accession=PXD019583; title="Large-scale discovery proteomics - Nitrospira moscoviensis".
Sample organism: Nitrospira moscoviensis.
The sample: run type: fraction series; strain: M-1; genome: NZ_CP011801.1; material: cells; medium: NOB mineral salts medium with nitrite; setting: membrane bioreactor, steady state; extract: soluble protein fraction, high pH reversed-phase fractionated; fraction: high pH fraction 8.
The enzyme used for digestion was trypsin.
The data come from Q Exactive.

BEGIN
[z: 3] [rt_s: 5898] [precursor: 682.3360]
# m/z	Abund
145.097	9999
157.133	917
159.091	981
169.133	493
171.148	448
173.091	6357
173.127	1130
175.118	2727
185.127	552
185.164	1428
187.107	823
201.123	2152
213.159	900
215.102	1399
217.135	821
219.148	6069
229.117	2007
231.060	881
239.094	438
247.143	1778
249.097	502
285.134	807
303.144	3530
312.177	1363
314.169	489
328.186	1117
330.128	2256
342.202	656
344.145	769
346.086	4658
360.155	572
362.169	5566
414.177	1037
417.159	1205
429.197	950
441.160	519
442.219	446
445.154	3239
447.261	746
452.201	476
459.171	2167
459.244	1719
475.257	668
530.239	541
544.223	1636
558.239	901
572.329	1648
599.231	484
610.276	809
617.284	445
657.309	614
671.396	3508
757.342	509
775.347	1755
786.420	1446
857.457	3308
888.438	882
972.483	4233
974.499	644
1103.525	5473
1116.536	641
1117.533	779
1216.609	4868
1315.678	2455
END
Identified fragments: a2 at 145.097, AL-CO internal at 157.133, b2 at 173.091, y1 at 175.118, AL internal at 185.127, VI-CO internal at 185.164, DV-CO internal at 187.107, LD-CO internal at 201.123, VI internal at 213.159, DV internal at 215.102, LD internal at 229.117, DD internal at 231.060, FH internal at 285.134, y2 at 312.177, DVV internal at 314.169, DVL internal at 328.186, DDV internal at 330.128, LDD internal at 344.145, DDD internal at 346.086, IMD internal at 360.155, DDVV internal at 429.197, y3-NH3 at 442.219, DDDV internal at 445.154, LDDD internal at 459.171, y3 at 459.244, DVLF internal at 475.257, y4 at 572.329, y5 at 671.396, y6 at 786.420, y7 at 857.457, y8 at 972.483, y9 at 1103.525, y10 at 1216.609, y11 at 1315.678
Shortlist:
1. TALDDDVVIMDADVLFHR 0.99
PTMs: none | Formula: C89H141N23O30S | Calculated monoisotopic mass: 2043.9935 Da | Precursor mass error: -3.6 ppm | Source protein: Putative Sugar nucleotidyltransferase (NITMOv2_0604, A0A0K2G7Y4) | Order not shown by the fragments: T1-A2, L3-V7